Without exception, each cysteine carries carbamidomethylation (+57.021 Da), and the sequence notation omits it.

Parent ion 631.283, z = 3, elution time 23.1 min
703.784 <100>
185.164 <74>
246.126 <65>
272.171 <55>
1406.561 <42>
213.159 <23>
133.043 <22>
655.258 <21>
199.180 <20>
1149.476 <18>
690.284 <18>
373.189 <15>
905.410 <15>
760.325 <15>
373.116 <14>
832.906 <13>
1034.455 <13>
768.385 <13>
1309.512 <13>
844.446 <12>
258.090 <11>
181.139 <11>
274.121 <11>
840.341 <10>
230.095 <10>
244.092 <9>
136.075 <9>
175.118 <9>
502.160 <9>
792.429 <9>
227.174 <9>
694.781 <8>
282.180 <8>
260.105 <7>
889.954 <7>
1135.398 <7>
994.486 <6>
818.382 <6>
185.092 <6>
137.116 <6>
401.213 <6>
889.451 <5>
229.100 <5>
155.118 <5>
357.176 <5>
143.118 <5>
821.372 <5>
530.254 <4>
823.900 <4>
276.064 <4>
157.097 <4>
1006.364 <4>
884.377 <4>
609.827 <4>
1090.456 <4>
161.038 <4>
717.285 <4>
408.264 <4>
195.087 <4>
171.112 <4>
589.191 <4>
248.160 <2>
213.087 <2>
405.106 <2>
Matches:
1) LVCLPCDESKCEEPR (confidence 0.99)
Modifications: only the fixed ones
Formula: C76H126N22O28S3
Calculated mass: 1890.8274 Da
Intensity explained: 74%
Cleavages seen: 13 of 14
Protein: Cysteine-rich motor neuron 1 protein (CRIM1, Q9NZV1)
Position in protein: 35-49
Organism: Homo sapiens
Observed mass: 1890.827 Da
Order taken from the database: L1-V2
Ion assignments:
- 175.118: y1
- 272.171: y2
- 401.213: y3
- 530.254: y4
- 690.284: y5
- 818.382: y6
- 905.410: y7
- 1034.455: y8
- 1149.476: y9
- 1309.512: y10
- 655.258: y10^2
- 1406.561: y11
- 703.784: y11^2
- 760.325: y12^2
- 840.341: y13^2
- 213.159: b2
- 373.189: b3
- 694.781: y11-H2O^2
- 185.164: a2
- 230.095: PC-CO internal
- 246.126: CL-CO internal
- 258.090: PC internal
- 260.105: VC internal
- 274.121: CL internal
- 276.064: CD internal
- 373.116: PCD internal
- 405.106: CDE internal
- 502.160: PCDE internal
- 589.191: PCDES internal
- 717.285: PCDESK internal
- 133.043: immonium C(cam)

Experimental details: The biological source of the sample is Homo sapiens. Conditions of this sample: strain: MDA-MB-231; material: conditioned medium (secretome); method: SILAC, Q Exactive. Fragment ions were generated by HCD.